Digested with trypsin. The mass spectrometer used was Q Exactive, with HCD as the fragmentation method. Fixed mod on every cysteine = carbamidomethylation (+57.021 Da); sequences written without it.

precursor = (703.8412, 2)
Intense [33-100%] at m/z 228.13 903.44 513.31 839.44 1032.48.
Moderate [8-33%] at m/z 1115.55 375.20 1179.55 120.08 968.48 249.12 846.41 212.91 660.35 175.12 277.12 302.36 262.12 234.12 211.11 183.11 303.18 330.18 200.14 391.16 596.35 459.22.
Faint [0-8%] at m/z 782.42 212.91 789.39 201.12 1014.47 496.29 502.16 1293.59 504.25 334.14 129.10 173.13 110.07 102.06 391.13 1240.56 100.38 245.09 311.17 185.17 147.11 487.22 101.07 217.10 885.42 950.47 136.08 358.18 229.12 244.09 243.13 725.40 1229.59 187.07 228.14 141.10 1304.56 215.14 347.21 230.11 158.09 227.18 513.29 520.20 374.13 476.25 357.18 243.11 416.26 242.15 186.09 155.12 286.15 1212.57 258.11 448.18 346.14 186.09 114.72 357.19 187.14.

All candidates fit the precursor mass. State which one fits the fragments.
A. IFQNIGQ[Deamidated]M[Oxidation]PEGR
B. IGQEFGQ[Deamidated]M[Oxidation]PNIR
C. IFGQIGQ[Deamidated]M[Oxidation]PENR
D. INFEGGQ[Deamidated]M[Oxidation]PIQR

D, namely INFEGGQ[Deamidated]M[Oxidation]PIQR. Looking at matched b and y ions, we get 2 for A, 2 for B, 2 for C and 14 for D.

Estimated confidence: firm, 99%
Matched peaks: 101.07 -> Q immonium, 102.06 -> E immonium, 120.08 -> F immonium, 158.09 -> y1-NH3+, 175.12 -> y1+, 187.07 -> internal EG, 200.14 -> a2+, 211.11 -> b2-NH3+, 228.13 -> b2+, 234.12 -> internal NF-CO, 242.15 -> internal IQ, 244.09 -> internal EGG, 249.12 -> internal FE-CO, 262.12 -> internal NF, 277.12 -> internal FE, 286.15 -> y2-NH3+, 303.18 -> y2+, 334.14 -> internal FEG, 347.21 -> a3+, 357.19 -> b3-H2O+, 358.18 -> b3-NH3+, 375.20 -> b3+, 391.13 -> internal GGQ[Deamidated]M[Oxidation], 391.16 -> internal NFE, 416.26 -> y3+, 448.18 -> internal NFEG, 476.25 -> a4+, 487.22 -> b4-NH3+, 496.29 -> y4-NH3+, 504.25 -> b4+, 513.31 -> y4+, 596.35 -> y5-CH4SO+, 660.35 -> y5+, 725.40 -> y6-CH4SO+, 782.42 -> y7-CH4SO+, 789.39 -> y6+, 839.44 -> y8-CH4SO+, 846.41 -> y7+, 903.44 -> y8+, 968.48 -> y9-CH4SO+, 1014.47 -> y9-H2O+, 1032.48 -> y9+, 1115.55 -> y10-CH4SO+, 1179.55 -> y10+, 1229.59 -> y11-CH4SO+, 1293.59 -> y11+